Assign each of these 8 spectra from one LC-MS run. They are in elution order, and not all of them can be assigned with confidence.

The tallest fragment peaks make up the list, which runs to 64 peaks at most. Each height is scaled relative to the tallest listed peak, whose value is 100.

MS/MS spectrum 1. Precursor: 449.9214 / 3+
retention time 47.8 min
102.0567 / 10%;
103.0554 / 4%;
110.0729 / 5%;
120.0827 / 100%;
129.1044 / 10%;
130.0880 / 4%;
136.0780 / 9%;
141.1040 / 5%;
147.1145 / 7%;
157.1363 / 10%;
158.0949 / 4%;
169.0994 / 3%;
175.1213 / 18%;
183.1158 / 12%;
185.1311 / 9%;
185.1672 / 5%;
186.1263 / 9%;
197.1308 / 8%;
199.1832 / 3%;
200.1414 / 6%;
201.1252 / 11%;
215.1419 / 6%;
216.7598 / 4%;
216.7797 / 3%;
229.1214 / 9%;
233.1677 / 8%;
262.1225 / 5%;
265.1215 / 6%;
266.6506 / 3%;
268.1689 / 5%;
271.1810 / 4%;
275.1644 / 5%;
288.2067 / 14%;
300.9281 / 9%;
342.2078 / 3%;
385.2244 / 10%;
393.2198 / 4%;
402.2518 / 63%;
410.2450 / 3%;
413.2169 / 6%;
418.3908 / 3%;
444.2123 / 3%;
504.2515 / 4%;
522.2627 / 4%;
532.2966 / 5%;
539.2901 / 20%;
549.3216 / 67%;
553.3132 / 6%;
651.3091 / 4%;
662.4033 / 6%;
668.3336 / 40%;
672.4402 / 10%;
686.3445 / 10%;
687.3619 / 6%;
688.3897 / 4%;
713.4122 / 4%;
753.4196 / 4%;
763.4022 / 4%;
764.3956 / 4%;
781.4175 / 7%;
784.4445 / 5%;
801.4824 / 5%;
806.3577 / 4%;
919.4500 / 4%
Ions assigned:
102.0567  a1
120.0827  imm F
158.0949  y1-NH3
175.1213  y1
215.1419  a2
262.1225  internal FN
266.6506  y4-NH3++
271.1810  y2-NH3
275.1644  y4++
288.2067  y2
385.2244  y3-NH3
402.2518  y3
410.2450  b3-H2O
444.2123  internal K[Carbamidomethyl]EE
504.2515  internal ELFN
522.2627  b8-NH3++
532.2966  y4-NH3
539.2901  b4-H2O
549.3216  y4
553.3132  y8++
662.4033  y5
668.3336  b5-H2O
686.3445  b5
781.4175  b6-H2O
Rank 1: ELK[Carbamidomethyl]EELFNLR 60%; alternatively [Carbamidomethyl]-ELKEELFNLR 10%
The site of the modification is ambiguous.
Measured neutral mass: 1346.742 Da

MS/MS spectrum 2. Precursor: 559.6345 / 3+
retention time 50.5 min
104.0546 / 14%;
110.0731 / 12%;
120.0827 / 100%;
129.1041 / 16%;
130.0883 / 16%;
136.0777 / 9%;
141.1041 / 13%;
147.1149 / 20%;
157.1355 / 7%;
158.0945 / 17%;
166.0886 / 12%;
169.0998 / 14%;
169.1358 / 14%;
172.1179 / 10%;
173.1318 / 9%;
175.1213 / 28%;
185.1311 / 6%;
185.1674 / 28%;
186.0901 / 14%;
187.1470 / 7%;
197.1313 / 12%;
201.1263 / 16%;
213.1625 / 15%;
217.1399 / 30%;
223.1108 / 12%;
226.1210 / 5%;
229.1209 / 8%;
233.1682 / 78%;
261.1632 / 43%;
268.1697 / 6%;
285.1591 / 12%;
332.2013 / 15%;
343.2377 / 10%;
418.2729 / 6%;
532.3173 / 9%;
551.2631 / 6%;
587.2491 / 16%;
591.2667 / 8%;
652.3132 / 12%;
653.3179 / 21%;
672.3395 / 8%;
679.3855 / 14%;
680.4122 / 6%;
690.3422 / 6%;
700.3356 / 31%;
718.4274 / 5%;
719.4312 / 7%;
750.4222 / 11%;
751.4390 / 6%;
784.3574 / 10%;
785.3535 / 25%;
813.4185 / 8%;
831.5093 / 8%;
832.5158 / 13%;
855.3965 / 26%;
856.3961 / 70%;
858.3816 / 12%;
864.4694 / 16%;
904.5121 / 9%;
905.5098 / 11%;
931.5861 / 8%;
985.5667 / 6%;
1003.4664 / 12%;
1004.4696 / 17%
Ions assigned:
120.0827  imm F
129.1041  y1-H2O
130.0883  y1-NH3
147.1149  y1
201.1263  y4-NH3++
418.2729  y4
532.3173  y5
587.2491  b5
672.3395  a6
679.3855  y6
700.3356  b6
750.4222  y7
813.4185  b7
864.4694  y8
Rank 1: ERN[Deamidated]GELLNAFNTGLK 95%
Precursor error: +17.1 ppm; Bonds covered: 8 of 14; Measured neutral mass: 1675.882 Da

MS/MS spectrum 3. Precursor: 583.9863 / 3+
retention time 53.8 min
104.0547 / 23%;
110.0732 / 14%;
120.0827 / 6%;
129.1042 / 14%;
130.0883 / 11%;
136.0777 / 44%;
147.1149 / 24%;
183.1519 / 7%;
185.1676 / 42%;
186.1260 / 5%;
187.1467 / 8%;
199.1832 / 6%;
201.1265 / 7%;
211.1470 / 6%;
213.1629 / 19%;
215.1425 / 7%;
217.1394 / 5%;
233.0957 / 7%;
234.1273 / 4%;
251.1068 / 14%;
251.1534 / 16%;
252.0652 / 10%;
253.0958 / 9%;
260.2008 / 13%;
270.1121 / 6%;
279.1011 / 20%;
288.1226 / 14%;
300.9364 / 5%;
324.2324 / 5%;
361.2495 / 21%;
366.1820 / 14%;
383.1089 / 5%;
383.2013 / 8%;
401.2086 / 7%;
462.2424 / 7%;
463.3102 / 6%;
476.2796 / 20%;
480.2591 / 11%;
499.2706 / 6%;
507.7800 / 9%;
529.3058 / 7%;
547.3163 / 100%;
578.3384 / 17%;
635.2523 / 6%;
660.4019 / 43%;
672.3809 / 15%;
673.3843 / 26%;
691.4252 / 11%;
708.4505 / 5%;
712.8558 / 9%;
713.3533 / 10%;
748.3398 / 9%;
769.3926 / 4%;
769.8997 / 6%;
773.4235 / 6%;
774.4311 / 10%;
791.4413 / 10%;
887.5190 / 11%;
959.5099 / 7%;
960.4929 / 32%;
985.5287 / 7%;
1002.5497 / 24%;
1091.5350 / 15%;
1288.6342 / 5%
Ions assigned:
104.0547  imm M
110.0732  imm H
129.1042  y1-H2O
130.0883  y1-NH3
147.1149  y1
185.1676  a2
187.1467  internal TL-CO
213.1629  b2
215.1425  internal TL
251.1534  internal LH
253.0958  internal HD
260.2008  y2
270.1121  internal ADT-H2O
288.1226  internal ADT
361.2495  y3
366.1820  internal LHD
401.2086  internal LADT
463.3102  b4
476.2796  y4
480.2591  b9++
529.3058  y5-H2O
547.3163  y5
578.3384  b5
660.4019  y6
691.4252  b6
712.8558  y13++
713.3533  y13++ isotope
769.3926  y14++
769.8997  y14++ isotope
791.4413  y7
959.5099  b9
Rank 1: LVLHDINGD[Dehydrated]MLADTLK 85%
Precursor error: +13.7 ppm; Bonds covered: 12 of 15; Measured neutral mass: 1748.937 Da

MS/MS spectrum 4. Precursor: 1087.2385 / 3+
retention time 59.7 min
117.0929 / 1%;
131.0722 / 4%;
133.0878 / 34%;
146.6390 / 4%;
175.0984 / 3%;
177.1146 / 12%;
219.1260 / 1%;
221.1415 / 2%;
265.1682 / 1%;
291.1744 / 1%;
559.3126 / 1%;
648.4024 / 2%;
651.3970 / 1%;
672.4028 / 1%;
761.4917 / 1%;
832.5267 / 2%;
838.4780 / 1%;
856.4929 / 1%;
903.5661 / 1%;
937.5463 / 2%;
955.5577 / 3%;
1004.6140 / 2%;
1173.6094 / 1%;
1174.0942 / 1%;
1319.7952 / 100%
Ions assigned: no assignments
Rank 1: no confident match
Measured neutral mass: 3258.694 Da

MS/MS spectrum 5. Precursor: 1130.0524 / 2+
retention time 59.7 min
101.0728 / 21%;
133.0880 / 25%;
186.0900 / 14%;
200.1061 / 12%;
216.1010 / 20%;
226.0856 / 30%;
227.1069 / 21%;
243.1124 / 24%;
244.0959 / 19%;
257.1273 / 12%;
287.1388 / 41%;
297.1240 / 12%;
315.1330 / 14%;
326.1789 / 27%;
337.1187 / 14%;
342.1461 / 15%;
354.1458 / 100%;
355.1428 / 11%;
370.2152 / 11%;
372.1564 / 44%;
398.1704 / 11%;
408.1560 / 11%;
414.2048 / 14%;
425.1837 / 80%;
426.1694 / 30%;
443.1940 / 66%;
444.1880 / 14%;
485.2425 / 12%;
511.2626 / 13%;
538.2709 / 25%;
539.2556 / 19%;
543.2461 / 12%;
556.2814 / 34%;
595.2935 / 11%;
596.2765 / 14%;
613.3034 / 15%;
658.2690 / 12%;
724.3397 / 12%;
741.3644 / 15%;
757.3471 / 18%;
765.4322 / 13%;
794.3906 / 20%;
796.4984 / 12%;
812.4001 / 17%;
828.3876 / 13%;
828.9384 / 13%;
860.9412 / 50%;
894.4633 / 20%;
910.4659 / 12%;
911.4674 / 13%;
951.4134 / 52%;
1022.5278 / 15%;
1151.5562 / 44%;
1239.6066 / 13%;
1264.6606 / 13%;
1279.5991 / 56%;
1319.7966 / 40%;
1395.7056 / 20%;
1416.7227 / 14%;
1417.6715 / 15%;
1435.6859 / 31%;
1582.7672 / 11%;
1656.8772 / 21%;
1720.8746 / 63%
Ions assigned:
101.0728  imm Q
216.1010  b2
287.1388  b3
511.2626  b5-H2O
951.4134  y8
1279.5991  y12
1417.6715  y14-H2O
1435.6859  y14
1582.7672  y15
Rank 1: SQAIEFFGVGASLPTC[Carbamidomethyl]MEASR picked at isotope +1 70%
Measured neutral mass: 2258.090 Da (M+1 peak)

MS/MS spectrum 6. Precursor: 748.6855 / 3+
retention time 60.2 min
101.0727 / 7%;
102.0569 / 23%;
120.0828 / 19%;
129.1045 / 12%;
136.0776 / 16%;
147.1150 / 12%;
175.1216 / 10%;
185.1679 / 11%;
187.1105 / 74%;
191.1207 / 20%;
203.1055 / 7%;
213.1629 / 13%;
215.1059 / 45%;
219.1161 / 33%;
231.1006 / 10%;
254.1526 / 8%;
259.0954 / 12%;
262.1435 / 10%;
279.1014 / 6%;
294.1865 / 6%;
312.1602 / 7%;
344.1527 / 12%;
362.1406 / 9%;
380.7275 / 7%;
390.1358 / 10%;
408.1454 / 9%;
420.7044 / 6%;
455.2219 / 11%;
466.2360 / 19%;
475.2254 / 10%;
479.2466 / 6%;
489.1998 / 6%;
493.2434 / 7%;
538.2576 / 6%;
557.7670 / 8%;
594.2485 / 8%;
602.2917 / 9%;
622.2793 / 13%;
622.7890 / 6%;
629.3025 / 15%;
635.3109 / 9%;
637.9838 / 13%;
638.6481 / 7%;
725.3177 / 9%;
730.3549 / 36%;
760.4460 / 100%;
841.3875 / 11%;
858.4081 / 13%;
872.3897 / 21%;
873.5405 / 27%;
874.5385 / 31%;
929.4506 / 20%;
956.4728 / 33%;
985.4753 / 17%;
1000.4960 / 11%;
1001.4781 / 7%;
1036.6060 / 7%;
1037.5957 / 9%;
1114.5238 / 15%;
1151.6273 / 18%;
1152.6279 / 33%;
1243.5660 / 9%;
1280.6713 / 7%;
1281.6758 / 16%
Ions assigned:
101.0727  imm Q
102.0569  imm E
120.0828  imm F
129.1045  y1-H2O
136.0776  imm Y
147.1150  y1
203.1055  a2
231.1006  b2
262.1435  y2
420.7044  y7-H2O++
455.2219  b4-H2O
466.2360  y4
493.2434  b8++
557.7670  b9++
622.2793  b10++
629.3025  y5
725.3177  b6
730.3549  y6
841.3875  y7-NH3
858.4081  y7
872.3897  b7
929.4506  y8
985.4753  b8
1000.4960  y9
1114.5238  b9
1243.5660  b10
Rank 1: TEELHDFIEEAAQTYGFDK picked at isotope +1 99%
Bonds covered: 13 of 18; Measured neutral mass: 2243.035 Da (M+1 peak)

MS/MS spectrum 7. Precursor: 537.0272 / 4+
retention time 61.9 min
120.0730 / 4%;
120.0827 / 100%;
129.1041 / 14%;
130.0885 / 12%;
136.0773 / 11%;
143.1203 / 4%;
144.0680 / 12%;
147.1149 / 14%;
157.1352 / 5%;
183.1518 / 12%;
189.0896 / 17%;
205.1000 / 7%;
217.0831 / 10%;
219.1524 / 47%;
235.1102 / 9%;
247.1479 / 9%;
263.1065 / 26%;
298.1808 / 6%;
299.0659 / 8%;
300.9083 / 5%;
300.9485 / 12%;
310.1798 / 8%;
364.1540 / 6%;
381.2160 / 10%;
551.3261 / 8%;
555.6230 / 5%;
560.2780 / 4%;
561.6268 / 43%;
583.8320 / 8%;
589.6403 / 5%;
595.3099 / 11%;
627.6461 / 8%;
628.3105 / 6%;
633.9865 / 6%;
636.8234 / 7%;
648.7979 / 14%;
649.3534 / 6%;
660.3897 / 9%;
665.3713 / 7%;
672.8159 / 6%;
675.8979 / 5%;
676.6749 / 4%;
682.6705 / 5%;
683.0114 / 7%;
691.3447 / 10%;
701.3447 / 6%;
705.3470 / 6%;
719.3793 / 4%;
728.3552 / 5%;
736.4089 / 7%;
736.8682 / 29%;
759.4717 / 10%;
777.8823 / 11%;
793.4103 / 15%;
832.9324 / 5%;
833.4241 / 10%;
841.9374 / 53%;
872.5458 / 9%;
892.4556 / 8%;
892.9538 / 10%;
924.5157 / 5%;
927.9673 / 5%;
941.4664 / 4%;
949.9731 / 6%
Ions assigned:
120.0827  imm F
129.1041  y1-H2O
130.0885  y1-NH3
136.0773  imm Y
147.1149  y1
189.0896  internal DT-CO
217.0831  internal DT
219.1524  a2
235.1102  internal AY
247.1479  b2
263.1065  internal FD
310.1798  y2
364.1540  internal FDT
381.2160  y3
551.3261  y5
560.2780  b5
665.3713  y6
701.3447  y14++
719.3793  y7-NH3
728.3552  y15-NH3++
736.4089  y7
736.8682  y15++
793.4103  y16++
832.9324  y17-H2O++
833.4241  y17-NH3++
841.9374  y17++
892.4556  y18++
892.9538  y18++ isotope
941.4664  y19-NH3++
949.9731  y19++
Rank 1: VFDTPLAESAIGGLANGLAYK and a calcium ion in place of two protons (+37.947 Da), position not fixed by the fragments 90%
Measured neutral mass: 2144.080 Da

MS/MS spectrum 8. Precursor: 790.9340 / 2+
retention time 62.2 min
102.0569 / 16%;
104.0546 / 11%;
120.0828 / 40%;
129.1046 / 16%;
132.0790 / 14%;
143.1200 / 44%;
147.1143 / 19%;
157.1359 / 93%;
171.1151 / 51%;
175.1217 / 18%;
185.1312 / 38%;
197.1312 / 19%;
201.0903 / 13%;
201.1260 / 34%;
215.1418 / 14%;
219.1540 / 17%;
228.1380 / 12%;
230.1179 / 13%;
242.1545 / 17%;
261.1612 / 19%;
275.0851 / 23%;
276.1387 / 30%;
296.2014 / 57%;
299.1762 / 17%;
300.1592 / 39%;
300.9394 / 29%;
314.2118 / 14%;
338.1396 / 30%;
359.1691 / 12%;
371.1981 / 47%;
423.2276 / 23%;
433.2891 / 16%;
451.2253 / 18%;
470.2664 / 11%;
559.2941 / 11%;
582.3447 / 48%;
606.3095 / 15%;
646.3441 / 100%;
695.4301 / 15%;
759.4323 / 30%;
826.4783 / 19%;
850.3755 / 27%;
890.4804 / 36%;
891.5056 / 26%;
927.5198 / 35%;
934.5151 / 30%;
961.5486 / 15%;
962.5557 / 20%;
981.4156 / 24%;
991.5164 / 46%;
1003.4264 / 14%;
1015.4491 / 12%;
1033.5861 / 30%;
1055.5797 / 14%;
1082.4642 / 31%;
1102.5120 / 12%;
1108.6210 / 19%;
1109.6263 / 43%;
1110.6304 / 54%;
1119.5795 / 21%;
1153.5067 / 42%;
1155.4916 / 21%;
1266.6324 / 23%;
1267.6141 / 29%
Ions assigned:
104.0546  imm M
120.0828  imm F
175.1217  y1
201.1260  b2
296.2014  b3-H2O
314.2118  b3
582.3447  y5-CH4SO
646.3441  y5
695.4301  y6-CH4SO
759.4323  y6
890.4804  y7
927.5198  y8-CH4SO
934.5151  b8
991.5164  y8
1055.5797  y9-CH4SO
1119.5795  y9
1266.6324  y10
Rank 1: ISIFQTMLPNLM[Oxidation]R picked at isotope +1 95%
Bonds covered: 8 of 12; Measured neutral mass: 1579.853 Da (M+1 peak)

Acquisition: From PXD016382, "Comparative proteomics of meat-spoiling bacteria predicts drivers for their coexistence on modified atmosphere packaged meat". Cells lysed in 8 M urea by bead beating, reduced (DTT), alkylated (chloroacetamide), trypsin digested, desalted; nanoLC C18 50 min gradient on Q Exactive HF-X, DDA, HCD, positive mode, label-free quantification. Enzymatic digestion was performed using trypsin. Spectra from Q Exactive HF-X, fragmentation method HCD.